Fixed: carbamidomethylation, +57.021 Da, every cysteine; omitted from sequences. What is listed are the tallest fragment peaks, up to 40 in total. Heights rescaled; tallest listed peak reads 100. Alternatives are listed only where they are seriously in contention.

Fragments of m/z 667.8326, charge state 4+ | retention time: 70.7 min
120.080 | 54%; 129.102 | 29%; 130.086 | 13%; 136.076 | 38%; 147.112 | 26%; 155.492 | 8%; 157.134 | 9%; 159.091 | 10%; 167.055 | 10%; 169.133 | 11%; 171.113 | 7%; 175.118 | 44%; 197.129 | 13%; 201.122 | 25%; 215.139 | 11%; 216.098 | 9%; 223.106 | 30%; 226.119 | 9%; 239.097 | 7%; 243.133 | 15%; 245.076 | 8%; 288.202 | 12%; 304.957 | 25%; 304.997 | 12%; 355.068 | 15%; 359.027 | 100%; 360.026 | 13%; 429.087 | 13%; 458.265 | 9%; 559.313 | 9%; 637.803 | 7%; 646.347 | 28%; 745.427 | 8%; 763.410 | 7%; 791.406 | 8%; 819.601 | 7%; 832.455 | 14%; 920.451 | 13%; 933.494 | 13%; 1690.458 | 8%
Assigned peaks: 175.118 y_1 | 458.265 y_4 | 559.313 y_5 | 646.347 y_6 | 745.427 y_7 | 832.455 y_8 | 933.494 y_9 | 226.119 b_3
Peptide call: GAPVPATALEEDDEVQITSVSTSVPR [fairly confident]
Formula: C113H186N30O44
Intensity explained: 19%
Protein: REST corepressor 2 (Rcor2, Q8C796)
Location: 406-431
Order taken from the database: G1-P3, V4-I17, S23-P25

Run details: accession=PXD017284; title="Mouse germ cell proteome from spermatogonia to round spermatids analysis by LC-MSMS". The sample analysed here came from Mus musculus. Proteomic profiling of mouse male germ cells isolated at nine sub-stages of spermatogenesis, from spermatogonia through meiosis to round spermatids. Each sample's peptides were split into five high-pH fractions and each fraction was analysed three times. Recorded for this sample: material: male germ cells; fraction: fraction 1. Enzyme used for proteolysis: trypsin. The instrument in this experiment was Q Exactive HF; ions were fragmented by HCD.